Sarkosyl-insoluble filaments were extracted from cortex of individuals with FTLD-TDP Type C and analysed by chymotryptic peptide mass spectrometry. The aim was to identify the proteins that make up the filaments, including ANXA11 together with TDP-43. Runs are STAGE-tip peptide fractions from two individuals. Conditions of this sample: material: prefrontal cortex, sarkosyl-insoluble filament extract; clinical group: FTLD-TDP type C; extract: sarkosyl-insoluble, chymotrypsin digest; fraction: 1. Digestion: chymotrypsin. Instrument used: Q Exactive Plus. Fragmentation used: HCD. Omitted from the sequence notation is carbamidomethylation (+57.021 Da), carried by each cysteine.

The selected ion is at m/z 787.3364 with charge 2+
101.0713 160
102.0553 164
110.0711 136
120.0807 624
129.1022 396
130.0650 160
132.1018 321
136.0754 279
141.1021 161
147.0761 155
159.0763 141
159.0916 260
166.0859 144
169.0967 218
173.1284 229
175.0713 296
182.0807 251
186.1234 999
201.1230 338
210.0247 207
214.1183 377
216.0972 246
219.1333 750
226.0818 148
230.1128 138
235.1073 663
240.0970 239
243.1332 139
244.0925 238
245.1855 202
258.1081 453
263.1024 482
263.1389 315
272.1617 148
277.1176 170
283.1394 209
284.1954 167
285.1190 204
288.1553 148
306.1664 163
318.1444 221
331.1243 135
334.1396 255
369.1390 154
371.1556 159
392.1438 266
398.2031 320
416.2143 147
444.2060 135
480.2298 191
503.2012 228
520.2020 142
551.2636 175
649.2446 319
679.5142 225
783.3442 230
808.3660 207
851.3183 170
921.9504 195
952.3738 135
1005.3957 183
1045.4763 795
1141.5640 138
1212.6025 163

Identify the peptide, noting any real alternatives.
DFEQEMATAASSSSL
ID confidence: almost certain, 99%

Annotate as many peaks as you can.
101.0713 → imm Q
102.0553 → imm E
120.0807 → imm F
132.1018 → y1
201.1230 → y2-H2O
219.1333 → y2
230.1128 → int AAS
235.1073 → a2
263.1024 → b2
288.1553 → y3-H2O
306.1664 → y3
392.1438 → b3
480.2298 → y5
520.2020 → b4
551.2636 → y6
649.2446 → b5
851.3183 → b7
952.3738 → b8
1005.3957 → b9-H2O

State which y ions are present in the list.
y1, y2, y3, y5 and y6.